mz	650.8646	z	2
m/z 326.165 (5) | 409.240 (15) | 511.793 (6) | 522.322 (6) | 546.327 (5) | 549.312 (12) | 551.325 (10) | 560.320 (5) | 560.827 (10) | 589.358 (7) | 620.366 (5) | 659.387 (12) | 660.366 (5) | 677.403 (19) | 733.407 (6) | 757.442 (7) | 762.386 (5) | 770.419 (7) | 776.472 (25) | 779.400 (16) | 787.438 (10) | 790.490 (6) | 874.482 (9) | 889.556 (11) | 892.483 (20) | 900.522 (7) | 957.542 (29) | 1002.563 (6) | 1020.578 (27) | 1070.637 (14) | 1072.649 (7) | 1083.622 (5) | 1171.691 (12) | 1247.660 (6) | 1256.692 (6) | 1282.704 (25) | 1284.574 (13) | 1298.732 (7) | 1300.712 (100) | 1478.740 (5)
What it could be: {"ETIGLQHIKVY": "99%"}
Modifications: none; Formula: C60H97N15O17; Calculated mass: 1299.7187 Da; Precursor error: -3.1 ppm; Share of listed intensity explained: 62%; Bond coverage: 10 of 10; Neutral mass: 1299.715 Da; Order not shown by the fragments: none
Peak identities:
m/z 326.165 (5) <b3-H2O+> | 409.240 (15) <y3+> | 511.793 (6) <unassigned> | 522.322 (6) <y4+> | 546.327 (5) <unassigned> | 549.312 (12) <unassigned> | 551.325 (10) <b10-H2O++> | 560.320 (5) <b10++> | 560.827 (10) <unassigned> | 589.358 (7) <unassigned> | 620.366 (5) <unassigned> | 659.387 (12) <y5+> | 660.366 (5) <unassigned> | 677.403 (19) <unassigned> | 733.407 (6) <unassigned> | 757.442 (7) <unassigned> | 762.386 (5) <b7-NH3+> | 770.419 (7) <y6-NH3+> | 776.472 (25) <unassigned> | 779.400 (16) <b7+> | 787.438 (10) <y6+> | 790.490 (6) <unassigned> | 874.482 (9) <b8-H2O+> | 889.556 (11) <unassigned> | 892.483 (20) <b8+> | 900.522 (7) <y7+> | 957.542 (29) <y8+> | 1002.563 (6) <b9-H2O+> | 1020.578 (27) <b9+> | 1070.637 (14) <y9+> | 1072.649 (7) <unassigned> | 1083.622 (5) <unassigned> | 1171.691 (12) <y10+> | 1247.660 (6) <unassigned> | 1256.692 (6) <unassigned> | 1282.704 (25) <unassigned> | 1284.574 (13) <unassigned> | 1298.732 (7) <unassigned> | 1300.712 (100) <prec+> | 1478.740 (5) <unassigned>

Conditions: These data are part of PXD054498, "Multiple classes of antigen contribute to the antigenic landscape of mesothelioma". Organism(s): Homo sapiens. Recorded for this sample: material: pleural effusion cells; clinical group: epithelioid malignant pleural mesothelioma; extract: HLA class I peptides (W6/32 immunoprecipitation). Undigested sample; no protease applied. Measurements were performed with Bruker Daltonics timsTOF series as the instrument.